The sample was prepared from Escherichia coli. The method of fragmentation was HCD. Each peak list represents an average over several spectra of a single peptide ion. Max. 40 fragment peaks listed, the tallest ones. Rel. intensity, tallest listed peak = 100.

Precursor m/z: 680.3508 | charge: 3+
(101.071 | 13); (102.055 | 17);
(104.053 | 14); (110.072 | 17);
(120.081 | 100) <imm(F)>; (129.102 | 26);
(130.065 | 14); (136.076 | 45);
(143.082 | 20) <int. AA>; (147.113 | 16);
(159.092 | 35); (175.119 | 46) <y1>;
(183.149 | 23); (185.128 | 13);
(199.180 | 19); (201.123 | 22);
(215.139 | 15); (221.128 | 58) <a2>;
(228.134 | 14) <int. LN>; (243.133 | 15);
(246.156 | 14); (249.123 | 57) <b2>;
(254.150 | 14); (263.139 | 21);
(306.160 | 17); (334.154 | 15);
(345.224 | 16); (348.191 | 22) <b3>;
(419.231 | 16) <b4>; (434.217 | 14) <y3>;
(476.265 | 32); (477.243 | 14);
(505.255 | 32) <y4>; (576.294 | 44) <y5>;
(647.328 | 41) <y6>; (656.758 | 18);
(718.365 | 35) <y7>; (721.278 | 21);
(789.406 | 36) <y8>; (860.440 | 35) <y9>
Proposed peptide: TFVAVADLNTFAAAAAAVC(+57.02)R
Probability correct: 0.99
Close rivals: -
Modifications: carbamidomethylation on C19
Elemental formula: C90H143N25O27S
Calculated monoisotopic mass: 2038.0306 Da
Cleavages seen: 11 of 19
Order taken from the database: T1-F2, V5-F11, V18-C19